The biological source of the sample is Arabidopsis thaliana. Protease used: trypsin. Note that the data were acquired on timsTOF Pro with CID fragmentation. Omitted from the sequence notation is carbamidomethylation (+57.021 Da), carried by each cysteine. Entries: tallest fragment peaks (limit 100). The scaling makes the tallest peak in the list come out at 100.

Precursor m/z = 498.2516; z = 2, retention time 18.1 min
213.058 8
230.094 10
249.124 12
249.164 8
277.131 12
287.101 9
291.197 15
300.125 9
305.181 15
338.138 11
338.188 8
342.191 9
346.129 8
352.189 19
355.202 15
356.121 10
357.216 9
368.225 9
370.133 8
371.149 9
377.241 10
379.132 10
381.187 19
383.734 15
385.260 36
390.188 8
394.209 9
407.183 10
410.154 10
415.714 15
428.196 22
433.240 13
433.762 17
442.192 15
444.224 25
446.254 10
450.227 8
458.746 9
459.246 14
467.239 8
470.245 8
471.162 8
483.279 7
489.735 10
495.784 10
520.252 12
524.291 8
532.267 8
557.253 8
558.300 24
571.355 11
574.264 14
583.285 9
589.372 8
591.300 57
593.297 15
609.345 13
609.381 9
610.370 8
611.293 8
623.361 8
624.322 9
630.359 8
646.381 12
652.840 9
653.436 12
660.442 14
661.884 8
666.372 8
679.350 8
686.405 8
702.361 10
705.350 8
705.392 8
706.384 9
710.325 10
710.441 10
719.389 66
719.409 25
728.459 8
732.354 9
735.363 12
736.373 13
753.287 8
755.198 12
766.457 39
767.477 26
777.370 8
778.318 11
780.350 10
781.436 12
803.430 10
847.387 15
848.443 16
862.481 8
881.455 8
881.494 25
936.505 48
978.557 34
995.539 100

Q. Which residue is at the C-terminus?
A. Arginine, symbol R.

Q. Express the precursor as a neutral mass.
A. 994.489 Da = 2 × (m/z − 1.00728).

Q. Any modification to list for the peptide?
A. Modifications to report: none.

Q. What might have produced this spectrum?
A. FEKFGPDR
Confidence: 0.95

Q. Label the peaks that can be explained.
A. a(2)+ 249.124, y(7)-H2O++ 415.714, y(4)+ 444.224, precursor-NH3++ 489.735, y(5)-NH3+ 574.264, y(5)+ 591.300, y(6)-NH3+ 702.361, y(6)+ 719.389, y(7)+ 848.443

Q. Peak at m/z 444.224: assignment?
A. For m/z 444.224, the assignment is y(4)+: the last 4 residues (GPDR), charge 1+.